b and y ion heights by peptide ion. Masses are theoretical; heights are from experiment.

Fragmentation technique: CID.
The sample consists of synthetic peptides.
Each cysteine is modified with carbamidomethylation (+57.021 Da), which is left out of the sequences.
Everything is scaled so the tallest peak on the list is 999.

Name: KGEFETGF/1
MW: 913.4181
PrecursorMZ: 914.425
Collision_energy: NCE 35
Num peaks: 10
315.166 110 b3
324.155 100 y3
453.198 50 y4
462.235 440 b4
591.277 999 b5
600.266 130 y5
692.325 999 b6
729.309 20 y6
749.346 879 b7
786.330 200 y7

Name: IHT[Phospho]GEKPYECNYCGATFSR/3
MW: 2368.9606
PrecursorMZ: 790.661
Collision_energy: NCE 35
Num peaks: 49
245.096 30 b4(2+)
251.150 310 b2
262.151 100 y2
309.618 10 b5(2+)
319.666 10 y6(2+)
373.665 20 b6(2+)
399.682 30 y7(2+)
409.219 200 y3
422.192 40 b7(2+)
432.164 140 b3
481.213 50 y8(2+)
489.186 100 b4
503.723 50 b8(2+)
510.267 320 y4
538.235 80 y9(2+)
568.245 130 b9(2+)
581.304 130 y5
618.228 370 b5
638.326 999 y6
648.260 320 b10(2+)
682.772 270 y11(2+)
705.281 450 b11(2+)
746.323 519 b6
764.303 310 y12(2+)
798.356 779 y7
812.830 320 y13(2+)
843.376 40 b7
866.828 290 b13(2+)
876.877 460 y14(2+)
895.339 50 b14(2+)
930.858 460 b15(2+)
941.398 50 y15(2+)
961.420 480 y8
969.909 659 y16(2+)
981.382 70 b16(2+)
1006.439 80 b8
1054.916 20 b17(2+)
1060.416 470 y17(2+)
1075.463 180 y9
1098.432 80 b18(2+)
1128.946 20 y18(2+)
1135.482 140 b9
1235.493 120 y10
1295.513 10 b10
1364.536 100 y11
1409.556 20 b11
1527.599 10 y12
1572.619 30 b12
1624.652 30 y13

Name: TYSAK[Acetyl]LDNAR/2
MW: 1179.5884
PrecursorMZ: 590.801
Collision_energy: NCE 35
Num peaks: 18
175.119 20 y1
246.156 50 y2
265.118 210 b2
352.150 60 b3
360.199 290 y3
379.711 70 y6(2+)
415.230 20 y7(2+)
423.187 30 b4
458.746 400 y8(2+)
475.226 360 y4
540.278 60 y9(2+)
706.377 110 b6
758.416 270 y6
821.404 80 b7
829.453 200 y7
916.485 999 y8
935.447 40 b8
1006.484 40 b9

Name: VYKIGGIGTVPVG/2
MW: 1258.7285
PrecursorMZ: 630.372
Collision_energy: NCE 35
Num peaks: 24
263.139 30 b2
272.160 529 y3
371.229 60 y4
391.234 60 b3
445.261 10 b9(2+)
472.277 10 y5
494.795 20 b10(2+)
499.306 40 y11(2+)
504.318 90 b4
529.298 180 y6
543.321 120 b11(2+)
561.340 70 b5
580.837 110 y12(2+)
592.856 110 b12(2+)
618.361 50 b6
642.382 30 y7
699.404 70 y8
731.445 320 b7
756.425 90 y9
788.466 40 b8
869.509 310 y10
889.514 90 b9
988.583 999 b10
997.604 150 y11

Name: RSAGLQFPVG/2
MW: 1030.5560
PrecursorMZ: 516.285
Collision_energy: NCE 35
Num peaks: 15
175.108 90 y2
244.140 10 b2
272.160 579 y3
315.178 20 b3
372.199 20 b4
380.709 90 b7(2+)
419.229 330 y4
429.235 579 b8(2+)
478.769 899 b9(2+)
485.283 110 b5
547.287 60 y5
613.342 360 b6
660.372 20 y6
760.410 999 b7
857.463 30 b8

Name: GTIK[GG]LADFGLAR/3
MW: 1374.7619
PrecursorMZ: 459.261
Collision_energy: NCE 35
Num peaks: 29
159.076 60 b2
175.119 20 y1
208.634 20 y4(2+)
246.156 220 y2
272.160 20 b3
282.169 360 y5(2+)
314.195 40 b5(2+)
339.682 200 y6(2+)
349.713 140 b6(2+)
359.240 240 y3
375.201 210 y7(2+)
407.227 360 b7(2+)
416.262 999 y4
431.743 320 y8(2+)
480.761 350 b8(2+)
509.272 150 b9(2+)
514.298 180 b4
552.812 629 y9(2+)
563.330 330 y5
565.814 90 b10(2+)
601.332 110 b11(2+)
609.354 839 y10(2+)
627.382 160 b5
659.878 10 y11(2+)
678.357 310 y6
698.420 160 b6
749.394 50 y7
813.446 140 b7
960.515 10 b8

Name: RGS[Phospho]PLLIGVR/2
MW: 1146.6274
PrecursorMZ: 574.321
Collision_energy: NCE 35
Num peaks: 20
175.119 30 y1
214.130 80 b2
274.187 20 y2
296.136 10 b5(2+)
331.209 70 y3
335.734 20 y6(2+)
381.128 80 b3
444.293 120 y4
487.265 40 b9(2+)
496.270 10 y9(2+)
557.377 130 y5
591.265 30 b5
670.461 20 y6
704.349 80 b6
767.514 999 y7
817.433 60 b7
874.455 20 b8
934.512 40 y8
973.523 50 b9
991.534 10 y9

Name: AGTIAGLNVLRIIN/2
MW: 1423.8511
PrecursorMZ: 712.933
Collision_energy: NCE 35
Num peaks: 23
246.145 20 y2
359.229 20 y3
414.235 10 b5
515.330 90 y4
533.822 799 b11(2+)
584.340 20 b7
590.364 999 b12(2+)
598.380 20 y11(2+)
628.414 60 y5
646.906 759 b13(2+)
648.904 20 y12(2+)
677.414 20 y13(2+)
698.383 30 b8
727.482 20 y6
797.452 40 b9
841.525 40 y7
910.536 50 b10
954.609 20 y8
1011.631 50 y9
1066.637 120 b11
1082.668 20 y10
1179.721 220 b12
1292.805 20 b13

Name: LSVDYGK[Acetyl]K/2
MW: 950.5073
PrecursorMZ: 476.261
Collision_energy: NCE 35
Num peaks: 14
147.113 20 y1
201.123 270 b2
300.192 20 b3
317.218 20 y2
374.240 190 y3
376.203 200 y6(2+)
415.219 170 b4
419.719 50 y7(2+)
537.303 280 y4
578.282 40 b5
652.330 619 y5
751.398 999 y6
805.409 50 b7
838.430 280 y7

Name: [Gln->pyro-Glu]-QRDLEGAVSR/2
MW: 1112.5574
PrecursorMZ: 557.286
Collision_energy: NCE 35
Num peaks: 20
175.119 80 y1
245.143 80 y5(2+)
262.151 80 y2
268.140 170 b2
341.661 10 b6(2+)
361.219 140 y3
366.206 240 y7(2+)
383.167 360 b3
432.257 80 y4
470.230 30 b9(2+)
489.278 999 y5
496.251 80 b4
618.321 270 y6
625.294 480 b5
682.315 70 b6
731.405 470 y7
753.353 250 b7
846.432 320 y8
852.421 310 b8
939.453 180 b9